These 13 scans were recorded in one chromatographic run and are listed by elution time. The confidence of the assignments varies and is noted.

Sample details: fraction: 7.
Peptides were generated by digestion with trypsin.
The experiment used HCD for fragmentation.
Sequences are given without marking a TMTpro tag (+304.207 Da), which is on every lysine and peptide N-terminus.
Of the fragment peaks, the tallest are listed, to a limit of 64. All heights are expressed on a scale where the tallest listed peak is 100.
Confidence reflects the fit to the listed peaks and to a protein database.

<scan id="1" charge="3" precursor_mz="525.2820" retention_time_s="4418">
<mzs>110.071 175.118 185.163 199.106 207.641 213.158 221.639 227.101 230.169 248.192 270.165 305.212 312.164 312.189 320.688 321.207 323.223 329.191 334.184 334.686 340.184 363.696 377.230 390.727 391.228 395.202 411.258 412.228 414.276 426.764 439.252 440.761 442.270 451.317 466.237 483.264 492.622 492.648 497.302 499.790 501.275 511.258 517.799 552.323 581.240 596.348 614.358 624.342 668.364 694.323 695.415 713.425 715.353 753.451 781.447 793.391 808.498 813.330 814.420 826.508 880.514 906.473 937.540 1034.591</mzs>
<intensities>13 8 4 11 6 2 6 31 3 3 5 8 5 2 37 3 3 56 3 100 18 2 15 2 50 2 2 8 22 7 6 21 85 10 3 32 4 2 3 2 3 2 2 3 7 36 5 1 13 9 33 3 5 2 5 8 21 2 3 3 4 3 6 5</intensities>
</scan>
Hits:
1. HPEIVIAT[+79.9663]PGR (99%)
Modified residues: phosphorylation on T8
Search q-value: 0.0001
Order taken from the database: A7-T8, P9-G10
Matched peaks: 110.071 [imm. H]; 175.118 [y1]; 185.163 [int IV-CO]; 199.106 [int PE-CO]; 213.158 [int IV]; 221.639 [b1^2+]; 227.101 [int PE]; 270.165 [b2^2+]; 305.212 [tag ion]; 312.164 [y3-NH3]; 329.191 [y3]; 334.686 [b3^2+]; 340.184 [int PEI]; 391.228 [b4^2+]; 412.228 [y4-H3PO4]; 414.276 [a1]; 439.252 [int PEIV]; 440.761 [b5^2+]; 442.270 [b1]; 483.264 [y5-H3PO4]; 492.622 [prec-H3PO4^3+]; 497.302 [b6^2+]; 517.799 [y10-H3PO4^2+]; 581.240 [y5]; 596.348 [y6-H3PO4]; 668.364 [b3]; 694.323 [y6]; 695.415 [y7-H3PO4]; 753.451 [a4]; 781.447 [b4]; 793.391 [y7]; 808.498 [y8-H3PO4]; 880.514 [b5]; 906.473 [y8]; 937.540 [y9-H3PO4]; 1034.591 [y10-H3PO4]

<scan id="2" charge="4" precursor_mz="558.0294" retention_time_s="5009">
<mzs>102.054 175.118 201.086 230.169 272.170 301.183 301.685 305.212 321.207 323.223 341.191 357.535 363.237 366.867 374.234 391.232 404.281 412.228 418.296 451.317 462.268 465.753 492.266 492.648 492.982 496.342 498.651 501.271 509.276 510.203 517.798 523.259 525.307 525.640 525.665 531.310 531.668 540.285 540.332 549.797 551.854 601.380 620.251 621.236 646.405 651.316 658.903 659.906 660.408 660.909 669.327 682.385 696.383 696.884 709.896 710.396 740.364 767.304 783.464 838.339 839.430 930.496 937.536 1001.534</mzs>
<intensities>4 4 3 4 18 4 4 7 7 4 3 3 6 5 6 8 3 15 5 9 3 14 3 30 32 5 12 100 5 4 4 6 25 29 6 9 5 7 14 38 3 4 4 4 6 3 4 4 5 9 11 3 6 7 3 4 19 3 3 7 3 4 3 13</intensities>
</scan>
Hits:
1. LLDHM[+15.9949]APPPVAEQAS[+79.9663]PR (98%)
Modified residues: oxidation on M5 and phosphorylation on S15
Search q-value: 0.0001
Order taken from the database: L2-D3, P8-V10, E12-Q13, A14-S15
Matched peaks: 102.054 [imm. E]; 175.118 [y1]; 201.086 [int AE]; 272.170 [y2]; 305.212 [tag ion]; 341.191 [y3-H3PO4]; 391.232 [int PPPV]; 412.228 [y4-H3PO4]; 418.296 [b1]; 462.268 [int PPPVA]; 465.753 [b5^2+]; 492.266 [b6-H2O^2+]; 501.271 [b6^2+]; 510.203 [y4]; 540.285 [y5-H3PO4]; 549.797 [b7^2+]; 620.251 [y5-H2O]; 621.236 [y5-NH3]; 646.405 [b3]; 669.327 [y6-H3PO4]; 696.383 [b10^2+]; 696.884 [b10^2+ iso1]; 740.364 [y7-H3PO4]; 767.304 [y6]; 783.464 [b4]; 838.339 [y7]; 839.430 [y8-H3PO4]; 930.496 [b5]; 937.536 [b6-CH4SO]; 1001.534 [b6]

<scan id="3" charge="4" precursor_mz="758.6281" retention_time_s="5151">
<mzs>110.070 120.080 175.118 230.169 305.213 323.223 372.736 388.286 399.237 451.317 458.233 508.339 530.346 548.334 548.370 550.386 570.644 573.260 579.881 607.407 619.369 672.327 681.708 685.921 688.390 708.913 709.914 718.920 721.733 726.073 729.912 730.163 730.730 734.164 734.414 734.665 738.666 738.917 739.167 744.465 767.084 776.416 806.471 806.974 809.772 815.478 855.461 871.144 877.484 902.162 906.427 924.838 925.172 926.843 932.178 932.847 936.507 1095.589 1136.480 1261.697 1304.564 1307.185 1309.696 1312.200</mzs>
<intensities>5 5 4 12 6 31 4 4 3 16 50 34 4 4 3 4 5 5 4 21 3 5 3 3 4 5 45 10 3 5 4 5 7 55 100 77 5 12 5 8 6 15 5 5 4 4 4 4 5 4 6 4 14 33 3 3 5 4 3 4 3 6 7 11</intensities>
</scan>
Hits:
1. RKPS[+79.9663]VPDTASPADDSFVDPGER (90%)
Modified residues: phosphorylation on S4
Order taken from the database: R1-S10, P11-A12, S15-F16, P19-E21
Matched peaks: 120.080 [imm. F]; 175.118 [y1]; 305.213 [tag ion]; 458.233 [y4]; 530.346 [b4-H3PO4^2+]; 573.260 [y5]; 579.881 [b5-H3PO4^2+]; 672.327 [y6]; 685.921 [b7-H3PO4^2+]; 815.478 [b10-H3PO4^2+]; 855.461 [b10-H2O^2+]; 906.427 [y8]; 1136.480 [y10]; 1304.564 [y12]

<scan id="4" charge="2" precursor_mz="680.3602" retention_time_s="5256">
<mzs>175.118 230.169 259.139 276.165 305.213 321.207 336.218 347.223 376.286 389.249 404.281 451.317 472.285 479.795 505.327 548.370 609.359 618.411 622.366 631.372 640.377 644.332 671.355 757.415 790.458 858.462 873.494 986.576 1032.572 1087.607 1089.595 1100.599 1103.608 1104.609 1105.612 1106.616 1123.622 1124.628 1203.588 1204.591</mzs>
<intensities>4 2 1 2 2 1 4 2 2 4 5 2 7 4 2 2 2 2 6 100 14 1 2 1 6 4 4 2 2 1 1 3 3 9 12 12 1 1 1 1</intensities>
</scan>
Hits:
1. VTLGDT[+79.9663]LTR (99%)
Modified residues: phosphorylation on T6
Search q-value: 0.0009
Order taken from the database: G4-D5
Matched peaks: 175.118 [y1]; 259.139 [y2-NH3]; 276.165 [y2]; 305.213 [tag ion]; 376.286 [a1]; 389.249 [y3]; 404.281 [b1]; 472.285 [y4-H3PO4]; 505.327 [b2]; 618.411 [b3]; 631.372 [prec-H3PO4^2+]; 644.332 [y6-H3PO4]; 671.355 [prec-H2O^2+]; 757.415 [y7-H3PO4]; 790.458 [b5]; 858.462 [y8-H3PO4]; 873.494 [b6-H3PO4]; 986.576 [b7-H3PO4]

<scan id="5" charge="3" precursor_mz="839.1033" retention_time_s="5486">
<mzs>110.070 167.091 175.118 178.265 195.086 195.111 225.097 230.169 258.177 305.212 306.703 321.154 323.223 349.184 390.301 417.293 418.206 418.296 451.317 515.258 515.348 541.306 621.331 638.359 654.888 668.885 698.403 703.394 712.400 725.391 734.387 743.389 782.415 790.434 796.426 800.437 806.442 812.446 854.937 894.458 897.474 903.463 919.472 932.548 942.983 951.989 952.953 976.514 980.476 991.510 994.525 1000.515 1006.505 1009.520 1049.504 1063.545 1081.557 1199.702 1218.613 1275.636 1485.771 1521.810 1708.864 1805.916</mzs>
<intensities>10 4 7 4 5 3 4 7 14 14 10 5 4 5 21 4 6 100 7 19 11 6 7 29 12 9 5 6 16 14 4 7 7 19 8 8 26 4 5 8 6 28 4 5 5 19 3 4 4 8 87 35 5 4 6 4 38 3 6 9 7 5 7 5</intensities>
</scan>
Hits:
1. LPPPPGS[+79.9663]PLGHSPTASPPPTAR (95%)
Modified residues: phosphorylation on S7
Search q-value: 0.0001
Order taken from the database: P3-S7, P8-L9, P18-A21
Matched peaks: 110.070 [imm. H]; 167.091 [int GH-CO]; 175.118 [y1]; 195.086 [int GH]; 195.111 [int PP]; 225.097 [int HS]; 305.212 [tag ion]; 349.184 [int PPPG]; 390.301 [a1]; 418.296 [b1]; 515.348 [b2]; 541.306 [y5]; 621.331 [y6-NH3]; 638.359 [y6]; 668.885 [b11-H3PO4^2+]; 712.400 [b12-H3PO4^2+]; 725.391 [y7]; 734.387 [y15-H2O^2+]; 743.389 [y15^2+]; 796.426 [y8]; 806.442 [prec-H3PO4^3+]; 854.937 [y18-H3PO4^2+]; 897.474 [y9]; 903.463 [y19-H3PO4^2+]; 932.548 [b7-H3PO4]; 951.989 [y20-H3PO4^2+]; 976.514 [y10-H2O]; 994.525 [y10]; 1000.515 [y21-H3PO4^2+]; 1049.504 [y21^2+]; 1063.545 [y11-H2O]; 1081.557 [y11]; 1199.702 [b10-H3PO4]; 1218.613 [y12]; 1275.636 [y13]; 1485.771 [y15]; 1708.864 [y18-H3PO4]; 1805.916 [y19-H3PO4]

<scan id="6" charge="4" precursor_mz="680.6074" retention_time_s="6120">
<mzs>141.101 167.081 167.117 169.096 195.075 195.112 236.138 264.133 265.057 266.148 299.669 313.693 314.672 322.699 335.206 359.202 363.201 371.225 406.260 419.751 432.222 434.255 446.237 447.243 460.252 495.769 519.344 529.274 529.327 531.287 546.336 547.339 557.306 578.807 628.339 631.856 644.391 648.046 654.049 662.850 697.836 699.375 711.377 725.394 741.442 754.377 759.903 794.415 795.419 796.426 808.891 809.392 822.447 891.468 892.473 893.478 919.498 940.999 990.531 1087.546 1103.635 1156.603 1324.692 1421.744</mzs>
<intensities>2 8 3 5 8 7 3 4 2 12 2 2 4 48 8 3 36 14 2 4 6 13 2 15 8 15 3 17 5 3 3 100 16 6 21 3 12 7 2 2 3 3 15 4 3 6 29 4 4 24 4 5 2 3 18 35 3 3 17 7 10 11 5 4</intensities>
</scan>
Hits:
1. ELPPPPPAPPPAPS[+79.9663]PPPAPATPSR (98%)
Modified residues: phosphorylation on S14
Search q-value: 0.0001
Order taken from the database: P5-A8, P9-S14, P22-R24
Matched peaks: 141.101 [int PA-CO]; 167.117 [int PP-CO]; 169.096 [int PA]; 195.112 [int PP]; 265.057 [int PS[+79.9663]]; 266.148 [y5^2+]; 314.672 [y6^2+]; 359.202 [y3]; 363.201 [int PPPA]; 406.260 [a1]; 434.255 [b1]; 447.243 [y9^2+]; 460.252 [y4]; 495.769 [y10^2+]; 519.344 [a2]; 529.327 [b2-H2O]; 531.287 [y5]; 547.339 [b2]; 557.306 [int PPPPPA]; 578.807 [y12-H3PO4^2+]; 628.339 [y6]; 644.391 [b3]; 662.850 [y14-H3PO4^2+]; 699.375 [y7]; 711.377 [y15-H3PO4^2+]; 741.442 [b4]; 759.903 [y16-H3PO4^2+]; 795.419 [y17-H3PO4^2+]; 796.426 [y8]; 808.891 [y16^2+]; 809.392 [y16^2+ iso1]; 892.473 [y19-H3PO4^2+]; 893.478 [y9]; 940.999 [y20-H3PO4^2+]; 990.531 [y10]; 1103.635 [b8]; 1156.603 [y12-H3PO4]; 1324.692 [y14-H3PO4]; 1421.744 [y15-H3PO4]

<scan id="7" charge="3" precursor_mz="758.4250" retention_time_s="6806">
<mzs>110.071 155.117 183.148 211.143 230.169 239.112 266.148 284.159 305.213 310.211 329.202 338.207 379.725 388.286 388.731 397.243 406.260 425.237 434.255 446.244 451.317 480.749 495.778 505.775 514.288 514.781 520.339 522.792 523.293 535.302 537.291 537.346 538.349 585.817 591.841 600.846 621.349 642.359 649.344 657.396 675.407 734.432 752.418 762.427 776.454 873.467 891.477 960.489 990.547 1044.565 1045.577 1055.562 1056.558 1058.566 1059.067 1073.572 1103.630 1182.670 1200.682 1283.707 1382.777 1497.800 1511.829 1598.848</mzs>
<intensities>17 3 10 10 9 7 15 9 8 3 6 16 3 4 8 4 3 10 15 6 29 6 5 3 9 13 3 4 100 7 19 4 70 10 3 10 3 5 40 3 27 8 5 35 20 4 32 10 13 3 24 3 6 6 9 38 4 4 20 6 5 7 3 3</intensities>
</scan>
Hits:
1. ETNLES[-18.0106]LPLVDTHSK (80%)
2. ETNLE[-18.0106]SLPLVDTHSK (10%)
Matched peaks, assuming the first: 110.071 [imm. H]; 183.148 [int LP-CO]; 211.143 [int LP]; 239.112 [int TH]; 305.213 [tag ion]; 310.211 [int PLV]; 329.202 [y3-H2O^2+]; 338.207 [y3^2+]; 379.725 [y4-H2O^2+]; 388.731 [y4^2+]; 406.260 [a1]; 425.237 [int LES[-18.0106]L]; 434.255 [b1]; 446.244 [y5^2+]; 451.317 [y1]; 495.778 [y6^2+]; 520.339 [y2-H2O]; 535.302 [b2]; 538.349 [y2]; 591.841 [y8-H2O^2+]; 600.846 [y8^2+]; 621.349 [a3]; 649.344 [b3]; 657.396 [y3-H2O]; 675.407 [y3]; 734.432 [a4]; 752.418 [prec-H2O^3+]; 762.427 [b4]; 776.454 [y4]; 873.467 [b5-H2O]; 891.477 [b5]; 960.489 [b6]; 990.547 [y6]; 1045.577 [a7]; 1055.562 [b7-H2O]; 1073.572 [b7]; 1103.630 [y7]; 1182.670 [y8-H2O]; 1200.682 [y8]; 1283.707 [b9]; 1382.777 [b10]; 1497.800 [b11]; 1511.829 [y11]; 1598.848 [b12]

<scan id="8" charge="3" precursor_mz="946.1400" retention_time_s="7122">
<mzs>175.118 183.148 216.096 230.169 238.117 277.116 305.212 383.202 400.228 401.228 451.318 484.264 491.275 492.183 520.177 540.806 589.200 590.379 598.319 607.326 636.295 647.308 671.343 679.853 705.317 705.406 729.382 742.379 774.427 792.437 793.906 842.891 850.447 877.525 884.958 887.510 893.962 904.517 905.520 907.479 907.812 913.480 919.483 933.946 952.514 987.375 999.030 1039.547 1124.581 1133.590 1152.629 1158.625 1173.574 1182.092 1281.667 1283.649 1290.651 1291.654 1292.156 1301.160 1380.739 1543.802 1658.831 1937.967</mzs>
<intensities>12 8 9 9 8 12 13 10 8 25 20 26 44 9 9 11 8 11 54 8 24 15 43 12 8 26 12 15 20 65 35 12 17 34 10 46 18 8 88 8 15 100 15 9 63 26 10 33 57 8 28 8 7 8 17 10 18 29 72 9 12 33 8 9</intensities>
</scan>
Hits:
1. ADGPRPS[+79.9663]LDYVELSPLAPSSPQR (95%)
Modified residues: phosphorylation on S7
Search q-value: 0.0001
Order taken from the database: A1-D2, G3-R5, P6-L8, P15-L16, P18-S20, P21-Q22
Matched peaks: 175.118 [y1]; 305.212 [tag ion]; 383.202 [y3-NH3]; 400.228 [y3]; 401.228 [b5^2+]; 484.264 [b7-H3PO4^2+]; 491.275 [b2]; 540.806 [b8-H3PO4^2+]; 598.319 [b9-H3PO4^2+]; 647.308 [b9^2+]; 671.343 [y6]; 679.853 [b10-H3PO4^2+]; 729.382 [b11-H3PO4^2+]; 742.379 [y7]; 793.906 [b12-H3PO4^2+]; 842.891 [b12^2+]; 850.447 [b13-H3PO4^2+]; 893.962 [b14-H3PO4^2+]; 913.480 [prec-H3PO4^3+]; 933.946 [b14-H2O^2+]; 952.514 [y9]; 999.030 [b16-H3PO4^2+]; 1039.547 [y10]; 1124.581 [y21-H3PO4^2+]; 1152.629 [y11]; 1173.574 [y21^2+]; 1182.092 [y22-H3PO4^2+]; 1281.667 [y12]; 1380.739 [y13]; 1543.802 [y14]; 1658.831 [y15]; 1937.967 [y18-H3PO4]

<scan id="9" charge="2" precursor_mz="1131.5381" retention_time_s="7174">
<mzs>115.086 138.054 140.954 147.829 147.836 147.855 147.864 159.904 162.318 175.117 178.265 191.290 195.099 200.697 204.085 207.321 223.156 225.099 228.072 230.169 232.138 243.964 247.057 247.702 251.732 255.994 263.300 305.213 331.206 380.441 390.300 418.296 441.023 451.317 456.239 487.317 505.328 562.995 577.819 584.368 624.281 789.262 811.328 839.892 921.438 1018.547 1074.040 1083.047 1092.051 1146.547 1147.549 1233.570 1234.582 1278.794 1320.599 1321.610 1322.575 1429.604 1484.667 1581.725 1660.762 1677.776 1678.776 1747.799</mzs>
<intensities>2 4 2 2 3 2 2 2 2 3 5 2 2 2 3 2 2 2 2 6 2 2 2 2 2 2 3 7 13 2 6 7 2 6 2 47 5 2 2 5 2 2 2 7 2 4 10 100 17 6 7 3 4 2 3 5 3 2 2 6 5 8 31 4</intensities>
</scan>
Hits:
1. LS[+79.9663]PPYSSPQEFAQDVGR (99%)
Modified residues: phosphorylation on S2
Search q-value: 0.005
Order taken from the database: P3-Y5, P8-Q9, E10-D14
Matched peaks: 175.117 [y1]; 232.138 [y2]; 305.213 [tag ion]; 331.206 [y3]; 390.300 [a1]; 418.296 [b1]; 487.317 [b2-H3PO4]; 584.368 [b3-H3PO4]; 921.438 [y8]; 1018.547 [b7-H3PO4]; 1146.547 [y10]; 1147.549 [y10 iso1]; 1233.570 [y11]; 1234.582 [y11 iso1]; 1320.599 [y12]; 1660.762 [y15-NH3]; 1677.776 [y15]

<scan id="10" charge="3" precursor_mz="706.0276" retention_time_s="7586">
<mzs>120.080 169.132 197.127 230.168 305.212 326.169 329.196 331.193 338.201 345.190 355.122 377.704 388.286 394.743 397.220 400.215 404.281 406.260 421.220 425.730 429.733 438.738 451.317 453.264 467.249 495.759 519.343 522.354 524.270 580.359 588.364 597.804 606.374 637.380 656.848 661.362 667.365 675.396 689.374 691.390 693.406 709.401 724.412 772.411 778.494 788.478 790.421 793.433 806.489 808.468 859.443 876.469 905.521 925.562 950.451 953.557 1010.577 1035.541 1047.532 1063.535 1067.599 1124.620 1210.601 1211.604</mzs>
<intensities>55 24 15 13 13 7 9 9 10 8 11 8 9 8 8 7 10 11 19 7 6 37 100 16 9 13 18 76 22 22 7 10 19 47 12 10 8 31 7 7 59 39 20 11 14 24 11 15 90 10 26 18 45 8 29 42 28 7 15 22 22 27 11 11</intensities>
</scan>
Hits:
1. TISSLFGGGTS[+79.9663]SDAK (90%)
2. TISSLFGGGTSS[+79.9663]DAK (5%)
Modified residues: phosphorylation on S11
Order taken from the database: T10-S11
Matched peaks, assuming the first: 120.080 [imm. F]; 305.212 [tag ion]; 397.220 [y5-H3PO4^2+]; 406.260 [b1]; 451.317 [y1]; 519.343 [b2]; 522.354 [y2]; 588.364 [b3-H2O]; 606.374 [b3]; 637.380 [y3]; 675.396 [b4-H2O]; 693.406 [b4]; 724.412 [y4]; 778.494 [a5]; 788.478 [b5-H2O]; 793.433 [y5-H3PO4]; 806.489 [b5]; 925.562 [a6]; 953.557 [b6]; 1010.577 [b7]; 1067.599 [b8]; 1124.620 [b9]

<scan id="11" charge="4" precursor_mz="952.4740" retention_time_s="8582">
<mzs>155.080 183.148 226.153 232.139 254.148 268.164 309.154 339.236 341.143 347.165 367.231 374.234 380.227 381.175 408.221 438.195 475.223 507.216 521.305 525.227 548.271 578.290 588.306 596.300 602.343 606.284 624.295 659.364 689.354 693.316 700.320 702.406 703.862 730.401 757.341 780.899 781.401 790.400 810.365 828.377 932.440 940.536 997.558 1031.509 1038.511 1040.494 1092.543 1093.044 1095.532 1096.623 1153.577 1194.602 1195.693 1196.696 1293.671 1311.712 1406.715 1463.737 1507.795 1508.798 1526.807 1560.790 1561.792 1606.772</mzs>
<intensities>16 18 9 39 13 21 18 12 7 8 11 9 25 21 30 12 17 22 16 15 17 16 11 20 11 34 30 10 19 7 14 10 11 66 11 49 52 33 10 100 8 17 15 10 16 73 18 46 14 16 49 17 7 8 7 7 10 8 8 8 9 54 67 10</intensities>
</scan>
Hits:
1. S[+79.9663]LDGAPIGVVDQSPPGEGSVPGPGVISYTTIQDGR (98%)
Modified residues: phosphorylation on S1
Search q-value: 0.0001
Order taken from the database: S1-D3, P6-I7, D11-S13, P14-V20, P23-V25, S27-Y28, G34-R35
Matched peaks: 155.080 [int PG]; 232.139 [y2]; 254.148 [int VPG]; 268.164 [int PIG]; 309.154 [int PGPG]; 341.143 [int DGAP]; 347.165 [y3]; 367.231 [int PIGV]; 381.175 [int PPGE]; 408.221 [int PGPGV]; 438.195 [int PPGEG]; 475.223 [y4]; 521.305 [int PGPGVI]; 525.227 [int PPGEGS]; 588.306 [y5]; 602.343 [b3-H3PO4]; 659.364 [b4-H3PO4]; 689.354 [y6]; 700.320 [b3]; 703.862 [y13^2+]; 730.401 [b5-H3PO4]; 757.341 [b4]; 780.899 [y15^2+]; 781.401 [y15^2+ iso1]; 790.400 [y7]; 810.365 [b5-H2O]; 828.377 [b5]; 940.536 [b7-H3PO4]; 997.558 [b8-H3PO4]; 1038.511 [b7]; 1040.494 [y9]; 1092.543 [y22^2+]; 1095.532 [b8]; 1096.623 [b9-H3PO4]; 1153.577 [y10]; 1194.602 [b9]; 1195.693 [b10-H3PO4]; 1196.696 [b10-H3PO4 iso1]; 1293.671 [b10]; 1406.715 [y13]; 1463.737 [y14]; 1560.790 [y15]; 1561.792 [y15 iso1]

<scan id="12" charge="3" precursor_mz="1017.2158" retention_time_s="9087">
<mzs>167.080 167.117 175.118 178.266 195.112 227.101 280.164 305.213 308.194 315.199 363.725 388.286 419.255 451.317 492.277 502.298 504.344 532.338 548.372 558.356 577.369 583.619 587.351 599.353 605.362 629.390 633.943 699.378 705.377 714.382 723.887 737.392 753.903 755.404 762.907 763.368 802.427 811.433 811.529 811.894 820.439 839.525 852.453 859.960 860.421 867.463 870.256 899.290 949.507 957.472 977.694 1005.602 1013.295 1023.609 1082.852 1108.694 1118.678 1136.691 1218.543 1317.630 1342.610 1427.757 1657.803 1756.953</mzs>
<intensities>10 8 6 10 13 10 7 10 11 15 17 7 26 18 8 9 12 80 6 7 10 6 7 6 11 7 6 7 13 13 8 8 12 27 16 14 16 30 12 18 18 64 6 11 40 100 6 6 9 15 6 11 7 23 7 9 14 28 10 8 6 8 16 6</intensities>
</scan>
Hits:
1. NLPPLPSLPPPPPPLPSS[+79.9663]PPPTSVNR (85%)
2. NLPPLPSLPPPPPPLPS[+79.9663]SPPPTSVNR (15%)
Modified residues: phosphorylation on S18
Order taken from the database: P4-L5, P6-S7, P13-L15, P16-S18, P19-N25
Matched peaks, assuming the first: 167.117 [int PP-CO]; 175.118 [y1]; 195.112 [int PP]; 305.213 [tag ion]; 308.194 [int LPP]; 419.255 [b1]; 492.277 [int PPLPS]; 502.298 [int PPPPL]; 504.344 [a2]; 532.338 [b2]; 599.353 [int PPPPPL]; 605.362 [int PPLPSL]; 629.390 [b3]; 714.382 [y14-H3PO4^2+]; 762.907 [y15-H3PO4^2+]; 763.368 [y14^2+]; 811.433 [y16-H3PO4^2+]; 811.529 [a5]; 811.894 [y15^2+]; 839.525 [b5]; 859.960 [y17-H3PO4^2+]; 860.421 [y16^2+]; 867.463 [y8]; 957.472 [y18^2+]; 1005.602 [b7-H2O]; 1023.609 [b7]; 1108.694 [a8]; 1118.678 [b8-H2O]; 1136.691 [b8]; 1218.543 [y11]; 1427.757 [y14-H3PO4]

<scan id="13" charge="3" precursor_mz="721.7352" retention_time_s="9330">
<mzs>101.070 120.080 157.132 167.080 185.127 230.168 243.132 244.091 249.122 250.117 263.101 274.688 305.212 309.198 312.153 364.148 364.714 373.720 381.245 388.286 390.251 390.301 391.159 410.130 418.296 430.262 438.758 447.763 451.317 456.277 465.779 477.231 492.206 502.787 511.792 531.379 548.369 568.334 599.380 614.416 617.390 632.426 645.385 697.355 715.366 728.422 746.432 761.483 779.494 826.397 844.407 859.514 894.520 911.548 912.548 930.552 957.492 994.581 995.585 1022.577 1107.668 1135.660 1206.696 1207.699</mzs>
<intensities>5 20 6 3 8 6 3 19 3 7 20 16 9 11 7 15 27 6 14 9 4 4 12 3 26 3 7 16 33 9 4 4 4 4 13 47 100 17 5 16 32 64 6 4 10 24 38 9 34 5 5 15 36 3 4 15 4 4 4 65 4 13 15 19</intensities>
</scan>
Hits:
1. ILTFDQLALES[+79.9663]PK (99%)
Modified residues: phosphorylation on S11
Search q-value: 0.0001
Order taken from the database: none
Matched peaks: 101.070 [imm. Q]; 120.080 [imm. F]; 157.132 [int LA-CO]; 185.127 [int LA]; 243.132 [int LE]; 244.091 [int DQ]; 249.122 [int TF]; 263.101 [int FD]; 274.688 [y2^2+]; 305.212 [tag ion]; 309.198 [y3-H3PO4^2+]; 364.148 [int TFD]; 373.720 [y4-H3PO4^2+]; 390.301 [a1]; 391.159 [int FDQ]; 410.130 [int LES[+79.9663]]; 418.296 [b1]; 430.262 [y5-H3PO4^2+]; 451.317 [y1]; 465.779 [y6-H3PO4^2+]; 477.231 [int LTFD]; 492.206 [int TFDQ]; 531.379 [b2]; 548.369 [y2]; 614.416 [b3-H2O]; 617.390 [y3-H3PO4]; 632.426 [b3]; 697.355 [y3-H2O]; 715.366 [y3]; 746.432 [y4-H3PO4]; 761.483 [b4-H2O]; 779.494 [b4]; 826.397 [y4-H2O]; 844.407 [y4]; 859.514 [y5-H3PO4]; 894.520 [b5]; 930.552 [y6-H3PO4]; 957.492 [y5]; 994.581 [a6]; 995.585 [a6 iso1]; 1022.577 [b6]; 1107.668 [a7]; 1135.660 [b7]; 1206.696 [b8]; 1207.699 [b8 iso1]